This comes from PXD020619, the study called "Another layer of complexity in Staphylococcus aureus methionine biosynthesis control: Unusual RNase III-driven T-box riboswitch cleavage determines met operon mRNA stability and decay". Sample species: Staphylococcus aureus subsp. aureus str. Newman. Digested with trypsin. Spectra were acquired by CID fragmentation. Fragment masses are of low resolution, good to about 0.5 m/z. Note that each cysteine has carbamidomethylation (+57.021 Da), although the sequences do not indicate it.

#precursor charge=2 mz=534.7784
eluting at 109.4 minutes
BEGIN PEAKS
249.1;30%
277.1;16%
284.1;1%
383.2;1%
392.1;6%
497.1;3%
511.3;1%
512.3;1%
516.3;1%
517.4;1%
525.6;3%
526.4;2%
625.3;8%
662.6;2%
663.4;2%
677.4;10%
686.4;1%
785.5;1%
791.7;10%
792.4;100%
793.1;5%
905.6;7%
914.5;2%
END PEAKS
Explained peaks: y3 +VEK[Label:13C(6)15N(2)] 383.2, y5 +FF 677.4, y6 +D 792.4, y7 +L 905.6, b2 +YL 277.1, b3 +D 392.1, b5 +FF 686.4, b6 +V 785.5, b7 +E 914.5, a2 249.1
Peptide candidates:
1. YLDFFVEK[Label:13C(6)15N(2)] | 99%
Mods: a heavy SILAC label on K8 | Chemical formula: C47[13C]6H73N7[15N]2O14 | Theoretical neutral mass: 1067.5419 Da | Precursor mass error: +0.3 ppm | Explained intensity: 81% | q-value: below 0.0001 | Stretches of unproven order: none